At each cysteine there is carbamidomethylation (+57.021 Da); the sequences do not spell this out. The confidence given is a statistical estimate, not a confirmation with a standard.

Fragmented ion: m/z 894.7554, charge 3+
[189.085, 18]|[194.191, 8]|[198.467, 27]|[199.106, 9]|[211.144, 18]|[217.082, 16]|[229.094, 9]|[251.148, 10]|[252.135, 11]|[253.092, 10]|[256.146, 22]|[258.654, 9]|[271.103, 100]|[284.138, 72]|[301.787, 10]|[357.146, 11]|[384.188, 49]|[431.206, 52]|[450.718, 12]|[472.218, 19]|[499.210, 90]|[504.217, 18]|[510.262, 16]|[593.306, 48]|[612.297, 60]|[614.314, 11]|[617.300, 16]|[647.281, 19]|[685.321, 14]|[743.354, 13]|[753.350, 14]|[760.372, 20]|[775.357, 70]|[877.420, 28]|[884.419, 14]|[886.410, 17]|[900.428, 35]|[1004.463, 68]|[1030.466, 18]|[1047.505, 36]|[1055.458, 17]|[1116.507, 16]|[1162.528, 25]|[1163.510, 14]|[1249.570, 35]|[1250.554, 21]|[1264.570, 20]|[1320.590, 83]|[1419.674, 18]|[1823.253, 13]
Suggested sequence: DTPWFINNQFVASSATQYIDLHD
Match confidence: confident, 99%
Other possibilities: nothing close
Mods: none | Elemental formula: C122H172N30O39 | Monoisotopic mass: 2681.2398 Da | Mass error: +1.7 ppm | Observed mass: 2681.244 Da | Cleavage: one end was not made by the enzyme | Residues the ladder does not order: D1-T2, P3-F5, N7-Q9, S14-A15, T16-Q17, H22-D23
Assignments:
[189.085, 18] "a2"|[194.191, 8] "unknown"|[198.467, 27] "unknown"|[199.106, 9] "internal TP"|[211.144, 18] "unknown"|[217.082, 16] "b2"|[229.094, 9] "internal NN"|[251.148, 10] "internal LH"|[252.135, 11] "unknown"|[253.092, 10] "y2-H2O"|[256.146, 22] "internal PW-CO"|[258.654, 9] "unknown"|[271.103, 100] "y2"|[284.138, 72] "internal PW"|[301.787, 10] "unknown"|[357.146, 11] "unknown"|[384.188, 49] "y3"|[431.206, 52] "internal PWF"|[450.718, 12] "unknown"|[472.218, 19] "unknown"|[499.210, 90] "y4"|[504.217, 18] "internal NNQF"|[510.262, 16] "unknown"|[593.306, 48] "unknown"|[612.297, 60] "y5"|[614.314, 11] "unknown"|[617.300, 16] "unknown"|[647.281, 19] "b5"|[685.321, 14] "unknown"|[743.354, 13] "unknown"|[753.350, 14] "unknown"|[760.372, 20] "b6"|[775.357, 70] "y6"|[877.420, 28] "unknown"|[884.419, 14] "unknown"|[886.410, 17] "unknown"|[900.428, 35] "unknown"|[1004.463, 68] "y8"|[1030.466, 18] "unknown"|[1047.505, 36] "unknown"|[1055.458, 17] "unknown"|[1116.507, 16] "b9"|[1162.528, 25] "y10"|[1163.510, 14] "unknown"|[1249.570, 35] "y11"|[1250.554, 21] "unknown"|[1264.570, 20] "unknown"|[1320.590, 83] "y12"|[1419.674, 18] "y13"|[1823.253, 13] "unknown"

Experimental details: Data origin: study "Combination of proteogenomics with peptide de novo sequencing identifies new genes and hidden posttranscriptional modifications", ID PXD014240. The sample was taken from Sordaria macrospora. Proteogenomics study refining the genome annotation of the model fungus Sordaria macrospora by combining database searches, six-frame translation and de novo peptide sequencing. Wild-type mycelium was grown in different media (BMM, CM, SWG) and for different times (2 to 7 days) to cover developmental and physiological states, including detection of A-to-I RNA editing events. Sample conditions: strain: R19027 (wild type); genotype: wild type; genome: PRJNA391581; material: mycelium; time: 7 days; medium: BMM liquid medium; method: trypsin digestion, pH 8. Enzymatic digestion was performed using trypsin.